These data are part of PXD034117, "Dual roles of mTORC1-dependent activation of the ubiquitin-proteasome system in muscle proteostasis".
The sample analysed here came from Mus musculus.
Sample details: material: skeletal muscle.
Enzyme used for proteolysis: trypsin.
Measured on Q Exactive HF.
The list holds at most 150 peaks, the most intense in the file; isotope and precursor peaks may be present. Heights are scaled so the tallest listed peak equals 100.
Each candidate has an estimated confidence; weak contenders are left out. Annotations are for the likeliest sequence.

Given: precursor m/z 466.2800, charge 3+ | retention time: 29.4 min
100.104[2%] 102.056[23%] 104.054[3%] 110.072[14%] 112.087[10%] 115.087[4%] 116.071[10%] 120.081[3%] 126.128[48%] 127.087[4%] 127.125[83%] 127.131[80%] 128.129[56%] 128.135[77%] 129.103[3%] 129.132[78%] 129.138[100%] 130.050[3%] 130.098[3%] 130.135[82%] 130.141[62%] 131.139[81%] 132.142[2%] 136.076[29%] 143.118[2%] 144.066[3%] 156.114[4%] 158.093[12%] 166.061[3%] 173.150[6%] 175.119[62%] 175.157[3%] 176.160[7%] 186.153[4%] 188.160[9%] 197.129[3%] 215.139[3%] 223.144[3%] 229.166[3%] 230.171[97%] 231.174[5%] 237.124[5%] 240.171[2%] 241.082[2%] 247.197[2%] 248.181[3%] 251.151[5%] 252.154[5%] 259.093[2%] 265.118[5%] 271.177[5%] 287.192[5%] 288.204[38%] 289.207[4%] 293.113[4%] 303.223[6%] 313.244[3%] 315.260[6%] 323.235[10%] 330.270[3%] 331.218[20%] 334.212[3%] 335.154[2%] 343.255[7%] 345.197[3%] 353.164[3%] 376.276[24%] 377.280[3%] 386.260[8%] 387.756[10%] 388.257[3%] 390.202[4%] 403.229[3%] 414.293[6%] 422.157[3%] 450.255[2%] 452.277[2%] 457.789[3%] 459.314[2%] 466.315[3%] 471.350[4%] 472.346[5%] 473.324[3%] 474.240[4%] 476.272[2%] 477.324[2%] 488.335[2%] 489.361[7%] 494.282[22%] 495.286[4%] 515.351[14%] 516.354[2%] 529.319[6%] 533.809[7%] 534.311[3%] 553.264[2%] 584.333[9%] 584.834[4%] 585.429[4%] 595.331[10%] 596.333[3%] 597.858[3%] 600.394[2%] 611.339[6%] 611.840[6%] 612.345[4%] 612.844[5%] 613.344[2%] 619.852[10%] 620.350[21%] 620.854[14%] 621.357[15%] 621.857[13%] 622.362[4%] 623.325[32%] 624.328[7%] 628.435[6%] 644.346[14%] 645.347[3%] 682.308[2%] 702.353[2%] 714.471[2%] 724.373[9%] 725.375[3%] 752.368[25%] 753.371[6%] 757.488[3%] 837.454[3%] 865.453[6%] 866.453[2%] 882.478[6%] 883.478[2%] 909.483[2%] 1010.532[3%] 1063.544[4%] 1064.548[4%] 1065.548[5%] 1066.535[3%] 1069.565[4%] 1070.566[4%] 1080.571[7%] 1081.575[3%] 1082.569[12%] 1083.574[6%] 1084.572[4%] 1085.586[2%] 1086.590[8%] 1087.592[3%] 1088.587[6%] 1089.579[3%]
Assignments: 102.056 [imm E] | 112.087 [imm R-NH3] | 126.128 [reporter] | 127.125 [reporter] | 127.131 [reporter] | 128.129 [reporter] | 128.135 [reporter] | 129.132 [reporter] | 129.138 [reporter] | 130.135 [reporter] | 130.141 [reporter] | 131.139 [reporter] | 132.142 [reporter+i] | 136.076 [imm Y] | 158.093 [y1-NH3] | 175.119 [y1] | 230.171 [whole tag] | 231.174 [whole tag+i] | 303.223 [a1] | 323.235 [y3²⁺] | 331.218 [b1] | 387.756 [y4²⁺] | 388.257 [y4²⁺+i] | 422.157 [int(YEE)] | 452.277 [y5²⁺] | 476.272 [b2-H2O] | 494.282 [b2] | 495.286 [b2+i] | 515.351 [y2-NH3] | 516.354 [y2-NH3+i] | 533.809 [y6²⁺] | 534.311 [y6²⁺+i] | 595.331 [a3] | 596.333 [a3+i] | 600.394 [int(ELK(tmt))] | 623.325 [b3] | 624.328 [b3+i] | 628.435 [y3-NH3] | 724.373 [a4] | 725.375 [a4+i] | 752.368 [b4] | 753.371 [b4+i] | 837.454 [a5] | 865.453 [b5] | 866.453 [b5+i]
Peptide matches: {"(tmt)-TYEELK(tmt)R": "99%"}
Mods: a TMT 6/10/11-plex tag on the N-terminus and a TMT 6/10/11-plex tag on K6
Molecular formula: C57[13C]8H107N13[15N]2O18
Calculated mass: 1395.8128 Da
Intensity explained: 69%
Cleavages seen: 6 of 6
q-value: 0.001
Source protein: Protein sel-1 homolog 1 (Sel1l, Q9Z2G6)
Taxon: Mus musculus